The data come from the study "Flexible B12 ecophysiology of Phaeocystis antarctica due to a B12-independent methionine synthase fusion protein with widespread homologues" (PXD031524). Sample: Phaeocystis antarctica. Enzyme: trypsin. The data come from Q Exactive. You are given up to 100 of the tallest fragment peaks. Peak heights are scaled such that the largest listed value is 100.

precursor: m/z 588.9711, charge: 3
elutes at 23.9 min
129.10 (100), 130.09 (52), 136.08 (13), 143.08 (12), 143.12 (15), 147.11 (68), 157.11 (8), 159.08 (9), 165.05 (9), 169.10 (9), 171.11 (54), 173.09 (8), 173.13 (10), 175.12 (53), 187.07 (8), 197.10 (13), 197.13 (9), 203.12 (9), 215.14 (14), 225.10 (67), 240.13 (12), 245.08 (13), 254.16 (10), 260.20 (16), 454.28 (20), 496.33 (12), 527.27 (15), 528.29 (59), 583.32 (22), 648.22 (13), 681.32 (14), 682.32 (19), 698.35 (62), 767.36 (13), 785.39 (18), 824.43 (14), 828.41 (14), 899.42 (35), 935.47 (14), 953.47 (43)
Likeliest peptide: RPTVEDSNQQNHVLK - 99%
Modifications: none | Calculated mass: 1763.8915 Da | Precursor error: +0.0 ppm | Matched intensity: 45% | Bonds covered: 9 of 14 | Precursor neutral mass: 1763.891 Da | Stretches of unproven order: R1-P2, T3-V4, Q9-N11, H12-V13
Explained peaks: 147.11 (y1) | 260.20 (y2) | 496.33 (y4) | 254.16 (b2) | 454.28 (b4) | 583.32 (b5) | 698.35 (b6) | 785.39 (b7) | 899.42 (b8) | 129.10 (y1-H2O) | 130.09 (y1-NH3) | 681.32 (b6-NH3) | 767.36 (b7-H2O)